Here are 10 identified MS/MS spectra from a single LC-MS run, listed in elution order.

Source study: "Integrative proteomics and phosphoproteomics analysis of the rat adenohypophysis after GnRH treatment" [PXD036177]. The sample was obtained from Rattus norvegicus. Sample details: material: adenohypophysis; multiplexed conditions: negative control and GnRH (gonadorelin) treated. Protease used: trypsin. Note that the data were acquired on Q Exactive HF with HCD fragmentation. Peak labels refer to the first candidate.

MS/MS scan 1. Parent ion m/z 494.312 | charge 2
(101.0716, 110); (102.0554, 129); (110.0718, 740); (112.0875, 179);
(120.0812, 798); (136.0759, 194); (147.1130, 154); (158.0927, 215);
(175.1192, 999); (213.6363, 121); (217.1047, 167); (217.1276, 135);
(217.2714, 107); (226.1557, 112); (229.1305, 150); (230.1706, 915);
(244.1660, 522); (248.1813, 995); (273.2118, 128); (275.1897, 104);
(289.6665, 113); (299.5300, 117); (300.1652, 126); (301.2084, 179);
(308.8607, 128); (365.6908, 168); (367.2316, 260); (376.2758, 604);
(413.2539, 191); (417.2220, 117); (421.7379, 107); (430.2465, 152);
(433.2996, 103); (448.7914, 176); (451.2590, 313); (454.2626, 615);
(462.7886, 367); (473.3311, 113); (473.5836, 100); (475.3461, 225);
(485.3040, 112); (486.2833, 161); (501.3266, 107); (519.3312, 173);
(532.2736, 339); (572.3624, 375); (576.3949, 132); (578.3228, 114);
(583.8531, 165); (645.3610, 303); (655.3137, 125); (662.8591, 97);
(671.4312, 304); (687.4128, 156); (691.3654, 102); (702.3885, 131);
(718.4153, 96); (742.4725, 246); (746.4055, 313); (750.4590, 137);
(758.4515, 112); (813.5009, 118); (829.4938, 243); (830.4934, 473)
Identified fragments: 112.0875 (imm R-NH3); 158.0927 (y1-NH3); 175.1192 (y1); 229.1305 (y2-NH3); 230.1706 (tag ion); 273.2118 (a1); 300.1652 (y3-NH3); 301.2084 (b1); 473.3311 (a3); 485.3040 (prec-H2O^2+); 501.3266 (b3); 572.3624 (b4); 671.4312 (b5); 687.4128 (y7); 742.4725 (b6); 813.5009 (b7)
Proposed sequence: (tmt)-ATVAVAAR [0.98]
Mods: a TMT 6/10/11-plex tag on the N-terminus
Chemical formula: C40[13C]4H79N12[15N]O12
Backbone bonds with an ion: 6 of 7
Protein: TSPY-like 1 (Tspyl1, Q642B1)

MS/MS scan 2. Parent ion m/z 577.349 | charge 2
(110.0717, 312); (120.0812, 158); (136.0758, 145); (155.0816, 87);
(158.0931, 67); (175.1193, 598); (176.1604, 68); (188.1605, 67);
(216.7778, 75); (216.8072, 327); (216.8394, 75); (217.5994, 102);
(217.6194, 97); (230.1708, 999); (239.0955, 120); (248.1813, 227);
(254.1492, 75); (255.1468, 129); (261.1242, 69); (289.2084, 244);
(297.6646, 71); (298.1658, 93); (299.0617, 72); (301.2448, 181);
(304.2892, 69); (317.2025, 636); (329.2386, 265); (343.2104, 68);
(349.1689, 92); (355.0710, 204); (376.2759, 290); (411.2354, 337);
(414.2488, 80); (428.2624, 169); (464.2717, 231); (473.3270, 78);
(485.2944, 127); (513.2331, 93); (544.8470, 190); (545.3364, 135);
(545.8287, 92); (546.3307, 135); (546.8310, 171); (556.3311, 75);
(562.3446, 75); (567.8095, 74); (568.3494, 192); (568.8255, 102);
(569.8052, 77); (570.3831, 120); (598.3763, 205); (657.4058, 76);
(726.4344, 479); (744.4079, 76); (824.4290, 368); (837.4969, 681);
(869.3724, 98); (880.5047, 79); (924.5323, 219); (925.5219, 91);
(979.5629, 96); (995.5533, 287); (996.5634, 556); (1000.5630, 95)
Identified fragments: 158.0931 (y1-NH3); 175.1193 (y1); 230.1708 (tag ion); 254.1492 (internal PGV); 289.2084 (a1); 317.2025 (b1); 411.2354 (y4-NH3); 414.2488 (b2); 428.2624 (y4); 485.2944 (b3); 568.3494 (prec-H2O^2+); 570.3831 (a4); 598.3763 (b4); 726.4344 (b5); 837.4969 (y8); 880.5047 (b7)
Proposed sequence: (tmt)-SPALQPGVR [0.99]
Mods: a TMT 6/10/11-plex tag on the N-terminus
Chemical formula: C48[13C]4H89N14[15N]O14
Backbone bonds with an ion: 7 of 8
Protein: phosphatidate phosphatase (Lpin3, A0A8I6AUU1)

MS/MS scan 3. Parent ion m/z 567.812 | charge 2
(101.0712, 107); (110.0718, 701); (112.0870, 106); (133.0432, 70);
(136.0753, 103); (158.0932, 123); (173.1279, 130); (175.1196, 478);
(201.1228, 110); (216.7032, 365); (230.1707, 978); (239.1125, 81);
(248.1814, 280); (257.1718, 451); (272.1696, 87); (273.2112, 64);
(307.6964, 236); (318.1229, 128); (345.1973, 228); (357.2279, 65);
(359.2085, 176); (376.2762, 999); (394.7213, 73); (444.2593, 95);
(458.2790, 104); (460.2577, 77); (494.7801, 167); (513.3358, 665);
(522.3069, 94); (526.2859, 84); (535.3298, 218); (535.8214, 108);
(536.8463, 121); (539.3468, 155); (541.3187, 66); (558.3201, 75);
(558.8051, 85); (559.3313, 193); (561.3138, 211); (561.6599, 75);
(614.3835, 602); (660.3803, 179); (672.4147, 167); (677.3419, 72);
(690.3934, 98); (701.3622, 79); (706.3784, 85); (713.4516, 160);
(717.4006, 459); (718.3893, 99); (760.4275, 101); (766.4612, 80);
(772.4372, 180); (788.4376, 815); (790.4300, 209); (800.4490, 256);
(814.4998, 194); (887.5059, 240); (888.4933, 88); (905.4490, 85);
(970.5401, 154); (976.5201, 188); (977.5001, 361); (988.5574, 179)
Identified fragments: 101.0712 (imm Q); 112.0870 (imm R-NH3); 133.0432 (imm C(cam)); 158.0932 (y1-NH3); 175.1196 (y1); 230.1707 (tag ion); 318.1229 (y2-NH3); 345.1973 (b1); 458.2790 (b2); 541.3187 (b3-H2O); 558.8051 (prec-H2O^2+); 559.3313 (b3); 672.4147 (b4); 677.3419 (y5); 790.4300 (y6)
Proposed sequence: (tmt)-DITLQC(cam)R [0.90]
Mods: a TMT 6/10/11-plex tag on the N-terminus and carbamidomethylation on C6
Chemical formula: C44[13C]4H84N13[15N]O15S
Backbone bonds with an ion: 5 of 6
Protein: Immunoglobulin superfamily member 1 (Igsf1, Q925N6)

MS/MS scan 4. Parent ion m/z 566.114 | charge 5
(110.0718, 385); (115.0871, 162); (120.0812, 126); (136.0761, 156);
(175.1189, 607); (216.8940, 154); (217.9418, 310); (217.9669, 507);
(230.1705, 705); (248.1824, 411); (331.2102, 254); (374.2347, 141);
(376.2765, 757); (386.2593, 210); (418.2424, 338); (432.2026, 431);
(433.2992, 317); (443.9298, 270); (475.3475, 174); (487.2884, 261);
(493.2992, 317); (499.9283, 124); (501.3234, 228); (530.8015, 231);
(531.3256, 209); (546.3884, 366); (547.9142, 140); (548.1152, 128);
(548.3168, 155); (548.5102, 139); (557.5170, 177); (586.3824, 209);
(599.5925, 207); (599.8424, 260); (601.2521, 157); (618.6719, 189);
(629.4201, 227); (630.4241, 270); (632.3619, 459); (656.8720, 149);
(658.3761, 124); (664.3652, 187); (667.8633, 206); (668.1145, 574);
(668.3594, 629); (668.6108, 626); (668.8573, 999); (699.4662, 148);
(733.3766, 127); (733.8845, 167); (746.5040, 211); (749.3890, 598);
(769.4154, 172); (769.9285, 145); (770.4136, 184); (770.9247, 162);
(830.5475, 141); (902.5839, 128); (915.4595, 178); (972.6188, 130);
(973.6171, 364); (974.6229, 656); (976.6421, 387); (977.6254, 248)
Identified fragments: 175.1189 (y1); 230.1705 (tag ion); 374.2347 (b2^2+); 432.2026 (y3); 443.9298 (b7^3+); 487.2884 (b4^2+); 499.9283 (y12^3+); 530.8015 (b5^2+); 618.6719 (y15^3+); 656.8720 (b7-NH3^2+); 658.3761 (y5); 749.3890 (y12^2+); 769.9285 (b9-NH3^2+); 915.4595 (y7)
Proposed sequence: (tmt)-K(tmt)C(cam)PESLRPETVRPC(cam)LLPC(cam)R [0.90]
Mods: a TMT 6/10/11-plex tag on the N-terminus, a TMT 6/10/11-plex tag on K1, carbamidomethylation on C2, carbamidomethylation on C14 and carbamidomethylation on C18
Chemical formula: C115[13C]8H210N34[15N]2O33S3
Backbone bonds with an ion: 8 of 18
Protein: Thrombospondin type-1 domain-containing protein 7A (Thsd7a, F1MA97)

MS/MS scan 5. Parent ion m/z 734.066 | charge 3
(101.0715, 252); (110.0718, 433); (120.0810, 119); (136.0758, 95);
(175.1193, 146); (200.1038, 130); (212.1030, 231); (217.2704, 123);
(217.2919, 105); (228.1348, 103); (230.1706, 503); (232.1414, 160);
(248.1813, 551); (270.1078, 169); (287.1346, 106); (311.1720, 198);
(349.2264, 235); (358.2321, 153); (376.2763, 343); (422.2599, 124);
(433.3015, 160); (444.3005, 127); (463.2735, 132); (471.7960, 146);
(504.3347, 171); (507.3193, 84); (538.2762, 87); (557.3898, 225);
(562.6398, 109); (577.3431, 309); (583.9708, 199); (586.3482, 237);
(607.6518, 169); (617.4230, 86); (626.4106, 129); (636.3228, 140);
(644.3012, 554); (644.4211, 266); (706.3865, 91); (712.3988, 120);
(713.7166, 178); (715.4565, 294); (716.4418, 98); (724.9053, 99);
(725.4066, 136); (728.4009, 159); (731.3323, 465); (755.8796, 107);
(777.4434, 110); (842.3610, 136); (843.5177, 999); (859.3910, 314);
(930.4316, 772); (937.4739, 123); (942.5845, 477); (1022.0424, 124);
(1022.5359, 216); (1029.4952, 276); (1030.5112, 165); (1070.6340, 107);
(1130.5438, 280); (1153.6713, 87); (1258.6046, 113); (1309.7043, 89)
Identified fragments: 101.0715 (imm Q); 175.1193 (y1); 200.1038 (internal AQ); 228.1348 (internal QV); 230.1706 (tag ion); 232.1414 (y2); 287.1346 (internal SAQ); 444.3005 (b2); 557.3898 (b3); 626.4106 (b4-H2O); 644.3012 (y6); 644.4211 (b4); 715.4565 (b5); 731.3323 (y7); 842.3610 (y8-NH3); 843.5177 (b6); 859.3910 (y8); 930.4316 (y9); 942.5845 (b7); 1029.4952 (y10); 1070.6340 (b8); 1130.5438 (y11); 1153.6713 (b9-H2O); 1258.6046 (y12)
Proposed sequence: (tmt)-TILSAQVQTVAQSPGEEGR [0.99]
Mods: a TMT 6/10/11-plex tag on the N-terminus
Chemical formula: C90[13C]4H159N26[15N]O33
Backbone bonds with an ion: 14 of 18
Protein: tRNA pseudouridine(38/39) synthase (Pus3, A6JYL0)

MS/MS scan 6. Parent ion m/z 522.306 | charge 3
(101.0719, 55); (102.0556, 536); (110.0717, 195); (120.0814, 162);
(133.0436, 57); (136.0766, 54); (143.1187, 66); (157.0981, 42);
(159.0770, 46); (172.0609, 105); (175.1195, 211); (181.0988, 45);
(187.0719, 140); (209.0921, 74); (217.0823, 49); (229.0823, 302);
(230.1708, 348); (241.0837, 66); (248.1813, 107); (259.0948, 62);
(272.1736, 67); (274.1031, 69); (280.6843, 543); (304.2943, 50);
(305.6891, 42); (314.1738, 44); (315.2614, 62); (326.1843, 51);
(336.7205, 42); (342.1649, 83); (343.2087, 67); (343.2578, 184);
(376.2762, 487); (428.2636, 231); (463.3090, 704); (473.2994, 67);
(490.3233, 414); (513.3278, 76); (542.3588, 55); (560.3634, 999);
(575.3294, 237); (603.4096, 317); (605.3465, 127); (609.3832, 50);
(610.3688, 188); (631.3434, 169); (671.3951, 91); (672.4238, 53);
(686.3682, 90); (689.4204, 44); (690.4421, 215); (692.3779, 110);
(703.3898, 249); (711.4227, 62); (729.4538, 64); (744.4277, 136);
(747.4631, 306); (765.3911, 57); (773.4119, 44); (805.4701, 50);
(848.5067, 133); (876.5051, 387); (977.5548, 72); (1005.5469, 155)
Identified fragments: 102.0556 (imm E); 120.0814 (imm F); 159.0770 (internal GE-CO); 187.0719 (internal GE); 230.1708 (tag ion); 241.0837 (internal EE-H2O); 259.0948 (internal EE); 272.1736 (y3-NH3^2+); 274.1031 (internal SGE); 280.6843 (y3^2+); 315.2614 (a1); 343.2578 (b1); 376.2762 (y1); 463.3090 (y2); 490.3233 (b2); 560.3634 (y3); 603.4096 (b3); 671.3951 (y4-H2O); 672.4238 (b4-H2O); 690.4421 (b4); 729.4538 (b5-H2O); 747.4631 (b5); 848.5067 (a6); 876.5051 (b6); 977.5548 (a7); 1005.5469 (b7)
Proposed sequence: (tmt)-LFLSGEEPSK(tmt) [0.99]
Mods: a TMT 6/10/11-plex tag on the N-terminus and a TMT 6/10/11-plex tag on K10
Chemical formula: C66[13C]8H119N13[15N]2O21
Backbone bonds with an ion: 9 of 9

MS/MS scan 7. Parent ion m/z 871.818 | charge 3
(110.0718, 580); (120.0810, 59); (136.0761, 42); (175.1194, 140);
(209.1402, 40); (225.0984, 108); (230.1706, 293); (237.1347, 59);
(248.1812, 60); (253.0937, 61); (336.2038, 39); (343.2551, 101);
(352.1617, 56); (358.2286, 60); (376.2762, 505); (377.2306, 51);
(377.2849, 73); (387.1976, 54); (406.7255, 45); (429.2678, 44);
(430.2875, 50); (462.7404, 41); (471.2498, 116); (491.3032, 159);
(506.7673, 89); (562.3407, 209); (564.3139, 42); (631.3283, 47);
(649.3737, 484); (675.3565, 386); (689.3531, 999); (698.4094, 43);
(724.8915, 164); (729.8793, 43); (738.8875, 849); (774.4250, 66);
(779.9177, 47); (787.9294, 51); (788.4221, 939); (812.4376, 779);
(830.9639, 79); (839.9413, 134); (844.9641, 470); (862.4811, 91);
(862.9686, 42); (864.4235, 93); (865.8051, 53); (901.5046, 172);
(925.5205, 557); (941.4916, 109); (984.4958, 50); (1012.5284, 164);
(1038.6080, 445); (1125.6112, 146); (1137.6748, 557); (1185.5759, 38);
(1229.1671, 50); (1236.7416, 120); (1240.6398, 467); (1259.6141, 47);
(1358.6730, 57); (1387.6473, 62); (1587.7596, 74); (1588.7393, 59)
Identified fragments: 110.0718 (imm H); 136.0761 (imm Y); 209.1402 (internal HV-CO); 225.0984 (internal DH-CO); 230.1706 (tag ion); 237.1347 (internal HV); 253.0937 (internal DH); 336.2038 (internal HVV); 343.2551 (b1); 352.1617 (internal DHV); 376.2762 (y1); 406.7255 (y5^2+); 430.2875 (b2); 491.3032 (y2); 562.3407 (y3); 649.3737 (y4); 689.3531 (b11^2+); 698.4094 (b5); 729.8793 (b12-H2O^2+); 738.8875 (b12^2+); 788.4221 (b13^2+); 844.9641 (b14^2+); 865.8051 (prec-H2O^3+); 901.5046 (b15^2+); 925.5205 (y6); 941.4916 (b7); 1012.5284 (b8); 1038.6080 (y7); 1125.6112 (b9); 1137.6748 (y8); 1236.7416 (y9); 1240.6398 (b10)
Proposed sequence: (tmt)-LSGPNNEAIDHVVILYSADK(tmt) [0.99]
Mods: a TMT 6/10/11-plex tag on the N-terminus and a TMT 6/10/11-plex tag on K20
Chemical formula: C111[13C]8H191N27[15N]2O36
Backbone bonds with an ion: 16 of 19
Protein: Coxsackie virus and adenovirus receptor-like 1 (Cxadrl1, G3V9H2)

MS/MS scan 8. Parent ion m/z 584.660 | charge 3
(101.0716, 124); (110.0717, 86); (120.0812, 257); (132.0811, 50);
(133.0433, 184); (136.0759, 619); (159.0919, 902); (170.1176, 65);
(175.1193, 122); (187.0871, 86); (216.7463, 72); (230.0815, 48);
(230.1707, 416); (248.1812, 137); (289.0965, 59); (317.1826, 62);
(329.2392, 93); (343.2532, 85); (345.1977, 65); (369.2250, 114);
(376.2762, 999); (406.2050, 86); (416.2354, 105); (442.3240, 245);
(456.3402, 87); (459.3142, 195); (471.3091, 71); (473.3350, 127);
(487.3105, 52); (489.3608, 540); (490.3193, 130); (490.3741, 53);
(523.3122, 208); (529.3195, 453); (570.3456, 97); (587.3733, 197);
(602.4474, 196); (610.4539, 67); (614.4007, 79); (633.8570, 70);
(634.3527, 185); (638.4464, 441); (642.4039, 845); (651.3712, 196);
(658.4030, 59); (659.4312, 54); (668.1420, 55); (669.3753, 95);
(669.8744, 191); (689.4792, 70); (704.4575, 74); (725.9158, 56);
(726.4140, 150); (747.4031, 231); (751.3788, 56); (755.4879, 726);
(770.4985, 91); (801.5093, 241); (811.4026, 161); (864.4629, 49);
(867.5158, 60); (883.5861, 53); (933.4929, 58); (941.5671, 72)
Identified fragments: 101.0716 (imm Q); 133.0433 (imm C(cam)); 159.0919 (imm W); 230.1707 (tag ion); 289.0965 (internal C(cam)Q); 345.1977 (b1); 376.2762 (y1); 406.2050 (y4^2+); 416.2354 (b2); 459.3142 (y2-CH4SO); 523.3122 (y2); 529.3195 (b3); 587.3733 (y3-CH4SO); 642.4039 (b4); 651.3712 (y3); 747.4031 (y4-CH4SO); 755.4879 (b5); 811.4026 (y4); 941.5671 (b6)
Proposed sequence: (tmt)-DALLLWC(cam)QM(ox)K(tmt) [0.99]
Mods: a TMT 6/10/11-plex tag on the N-terminus, carbamidomethylation on C7, oxidation on M9 and a TMT 6/10/11-plex tag on K10
Chemical formula: C73[13C]8H132N16[15N]2O20S2
Backbone bonds with an ion: 9 of 9

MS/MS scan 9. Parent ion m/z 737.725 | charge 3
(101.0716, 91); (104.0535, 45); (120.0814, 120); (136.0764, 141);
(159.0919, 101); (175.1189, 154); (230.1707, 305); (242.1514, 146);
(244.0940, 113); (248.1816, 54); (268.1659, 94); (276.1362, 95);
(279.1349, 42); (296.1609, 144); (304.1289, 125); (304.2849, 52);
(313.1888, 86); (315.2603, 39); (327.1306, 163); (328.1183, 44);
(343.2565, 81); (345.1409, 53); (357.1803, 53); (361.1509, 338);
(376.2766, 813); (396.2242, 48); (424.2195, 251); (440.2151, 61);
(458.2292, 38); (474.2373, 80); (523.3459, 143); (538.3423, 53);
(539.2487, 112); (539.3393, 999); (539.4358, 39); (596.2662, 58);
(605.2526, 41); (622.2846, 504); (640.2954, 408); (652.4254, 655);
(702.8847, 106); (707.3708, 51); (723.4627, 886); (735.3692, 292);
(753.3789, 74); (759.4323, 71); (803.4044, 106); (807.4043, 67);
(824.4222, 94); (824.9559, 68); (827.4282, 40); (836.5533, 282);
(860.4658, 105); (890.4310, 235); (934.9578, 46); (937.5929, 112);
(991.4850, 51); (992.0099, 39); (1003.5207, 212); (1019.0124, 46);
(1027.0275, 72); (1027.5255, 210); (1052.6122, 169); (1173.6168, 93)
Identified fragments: 104.0535 (imm M); 159.0919 (imm W); 175.1189 (y1); 230.1707 (tag ion); 315.2603 (a1); 343.2565 (b1); 702.8847 (b8^2+); 759.4323 (b9^2+); 807.4043 (y6); 824.9559 (b10^2+); 860.4658 (b11^2+); 934.9578 (y13^2+); 1019.0124 (b13^2+)
Proposed sequence: (tmt)-LSEK(tmt)ETEELMAWMR [0.90]
Mods: a TMT 6/10/11-plex tag on the N-terminus and a TMT 6/10/11-plex tag on K4
Chemical formula: C91[13C]8H161N21[15N]2O29S2
Backbone bonds with an ion: 6 of 13
Protein: Heat shock protein 75 kDa, mitochondrial (Trap1, Q5XHZ0)

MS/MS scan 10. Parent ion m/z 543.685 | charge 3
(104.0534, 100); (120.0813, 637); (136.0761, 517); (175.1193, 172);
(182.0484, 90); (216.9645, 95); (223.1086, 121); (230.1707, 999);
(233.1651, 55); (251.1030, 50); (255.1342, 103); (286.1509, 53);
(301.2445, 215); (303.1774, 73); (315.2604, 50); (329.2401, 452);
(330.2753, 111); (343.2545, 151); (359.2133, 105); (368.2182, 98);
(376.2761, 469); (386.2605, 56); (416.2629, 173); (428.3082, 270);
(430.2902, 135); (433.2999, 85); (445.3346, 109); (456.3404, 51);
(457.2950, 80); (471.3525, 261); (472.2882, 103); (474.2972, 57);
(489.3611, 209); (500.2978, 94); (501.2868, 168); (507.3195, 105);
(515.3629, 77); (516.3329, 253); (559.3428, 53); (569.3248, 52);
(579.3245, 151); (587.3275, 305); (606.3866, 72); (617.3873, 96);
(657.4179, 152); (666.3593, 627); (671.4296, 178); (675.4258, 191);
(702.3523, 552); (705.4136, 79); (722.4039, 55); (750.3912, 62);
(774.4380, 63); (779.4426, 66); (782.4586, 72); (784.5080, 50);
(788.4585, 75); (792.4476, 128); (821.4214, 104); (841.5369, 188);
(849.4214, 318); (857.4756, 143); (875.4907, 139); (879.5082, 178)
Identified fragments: 230.1707 (tag ion); 315.2604 (a1); 343.2545 (b1); 376.2761 (y1); 456.3404 (b2); 471.3525 (y2-H2O); 489.3611 (y2); 657.4179 (y4-H2O); 671.4296 (b4); 675.4258 (y4); 784.5080 (b5); 841.5369 (b6)
Proposed sequence: (tmt)-LLTNLGLGEIK(tmt) [0.99]
Mods: a TMT 6/10/11-plex tag on the N-terminus and a TMT 6/10/11-plex tag on K11
Chemical formula: C69[13C]8H135N15[15N]2O20
Backbone bonds with an ion: 8 of 10
Protein: Solute carrier family 39 member 10 (Slc39a10, D4A517)